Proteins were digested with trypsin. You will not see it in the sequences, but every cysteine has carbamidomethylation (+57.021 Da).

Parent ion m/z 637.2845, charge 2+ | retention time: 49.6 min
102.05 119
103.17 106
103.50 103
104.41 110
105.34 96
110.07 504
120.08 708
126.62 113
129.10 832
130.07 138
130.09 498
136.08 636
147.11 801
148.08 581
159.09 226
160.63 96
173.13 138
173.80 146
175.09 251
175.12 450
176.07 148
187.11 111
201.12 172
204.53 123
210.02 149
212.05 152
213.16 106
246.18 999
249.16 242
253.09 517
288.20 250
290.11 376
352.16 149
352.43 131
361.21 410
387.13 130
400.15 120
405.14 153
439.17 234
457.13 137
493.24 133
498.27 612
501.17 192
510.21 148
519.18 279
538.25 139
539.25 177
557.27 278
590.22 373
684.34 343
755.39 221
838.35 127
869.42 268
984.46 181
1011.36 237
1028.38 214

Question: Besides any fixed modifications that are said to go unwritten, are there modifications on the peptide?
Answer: Yes, as follows: formylation on the N-terminus.

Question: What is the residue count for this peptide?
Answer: Peptide length = 10 residues.

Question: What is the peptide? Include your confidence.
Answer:
1) (fo)-FNDNAWHDVK (90%)

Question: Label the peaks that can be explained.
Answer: 110.07 -> imm(H); 120.08 -> imm(F); 129.10 -> y1-H2O; 130.09 -> y1-NH3; 147.11 -> y1; 148.08 -> a1; 159.09 -> imm(W); 176.07 -> b1; 246.18 -> y2; 253.09 -> HD internal; 290.11 -> b2; 352.16 -> HDV internal; 361.21 -> y3; 387.13 -> b3-H2O; 405.14 -> b3; 439.17 -> WHD internal; 498.27 -> y4; 501.17 -> b4-H2O; 510.21 -> AWHD internal; 519.18 -> b4; 590.22 -> b5; 684.34 -> y5; 755.39 -> y6; 869.42 -> y7; 984.46 -> y8; 1011.36 -> b8-NH3; 1028.38 -> b8

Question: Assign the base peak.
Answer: Peak m/z 246.18 -> y2: the last 2 residues (VK), charge 1+.

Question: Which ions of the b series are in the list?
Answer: b1, b2, b3, b4, b5 and b8.

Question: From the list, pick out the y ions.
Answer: y1, y2, y3, y4, y5, y6, y7 and y8.

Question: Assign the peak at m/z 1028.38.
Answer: Peak at m/z 1028.38, assigned b8: the first 8 residues (FNDNAWHD), charge 1+.